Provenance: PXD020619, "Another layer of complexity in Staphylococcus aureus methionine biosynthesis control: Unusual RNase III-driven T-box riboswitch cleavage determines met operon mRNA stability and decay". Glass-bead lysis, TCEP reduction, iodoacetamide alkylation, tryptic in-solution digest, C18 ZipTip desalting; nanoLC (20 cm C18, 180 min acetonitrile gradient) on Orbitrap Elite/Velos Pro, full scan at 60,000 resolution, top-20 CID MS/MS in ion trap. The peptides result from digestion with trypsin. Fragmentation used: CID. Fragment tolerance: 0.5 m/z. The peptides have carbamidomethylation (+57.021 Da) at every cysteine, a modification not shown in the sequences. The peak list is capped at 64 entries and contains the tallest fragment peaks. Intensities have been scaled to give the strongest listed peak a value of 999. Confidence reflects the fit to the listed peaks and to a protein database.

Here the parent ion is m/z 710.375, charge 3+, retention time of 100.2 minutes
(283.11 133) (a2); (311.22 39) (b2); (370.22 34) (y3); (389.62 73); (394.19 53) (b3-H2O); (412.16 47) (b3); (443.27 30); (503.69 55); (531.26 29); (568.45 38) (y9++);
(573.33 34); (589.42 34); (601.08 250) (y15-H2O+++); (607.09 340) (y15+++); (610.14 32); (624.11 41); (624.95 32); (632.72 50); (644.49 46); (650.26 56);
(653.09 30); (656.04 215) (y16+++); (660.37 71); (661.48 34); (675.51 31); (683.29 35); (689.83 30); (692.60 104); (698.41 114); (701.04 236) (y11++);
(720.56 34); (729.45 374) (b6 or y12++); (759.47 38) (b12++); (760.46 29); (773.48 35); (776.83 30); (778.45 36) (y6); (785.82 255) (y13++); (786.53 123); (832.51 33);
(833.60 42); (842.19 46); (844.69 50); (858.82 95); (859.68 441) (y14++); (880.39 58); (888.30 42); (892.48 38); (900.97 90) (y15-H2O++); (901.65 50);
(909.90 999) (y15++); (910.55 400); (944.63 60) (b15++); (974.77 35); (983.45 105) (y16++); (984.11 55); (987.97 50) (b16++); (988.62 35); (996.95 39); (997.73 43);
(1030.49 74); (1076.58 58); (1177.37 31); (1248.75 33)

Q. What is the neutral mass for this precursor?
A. 2128.103 Da, i.e. (m/z − 1.00728) × 3.

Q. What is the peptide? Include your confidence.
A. YFTFLGK(+8)EEIDR(+10)LEQSK(+8)
Confidence in the match: 99%

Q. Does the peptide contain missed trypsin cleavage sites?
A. Zero.